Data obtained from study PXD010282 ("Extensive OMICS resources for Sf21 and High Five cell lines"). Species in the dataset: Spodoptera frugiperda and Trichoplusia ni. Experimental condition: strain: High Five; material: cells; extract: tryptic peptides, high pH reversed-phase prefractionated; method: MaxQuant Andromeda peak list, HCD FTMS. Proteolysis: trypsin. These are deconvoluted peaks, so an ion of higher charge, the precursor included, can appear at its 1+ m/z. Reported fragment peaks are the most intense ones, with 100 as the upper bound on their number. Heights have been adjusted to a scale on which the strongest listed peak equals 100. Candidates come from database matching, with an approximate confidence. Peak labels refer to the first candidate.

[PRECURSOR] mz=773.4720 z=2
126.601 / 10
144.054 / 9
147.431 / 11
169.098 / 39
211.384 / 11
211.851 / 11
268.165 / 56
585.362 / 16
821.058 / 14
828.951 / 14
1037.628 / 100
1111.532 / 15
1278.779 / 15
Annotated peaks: y5 at 585.362 | y9 at 1037.628 | y11 at 1278.779 | b2 at 169.098 | b3 at 268.165
Assignment: PAVIQPQVKPVLEK, probability 0.90
Modifications: none
Molecular formula: C72H124N18O19
Intensity explained: 70%
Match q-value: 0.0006
Observed mass: 1544.929 Da
Specificity: one end was not made by the enzyme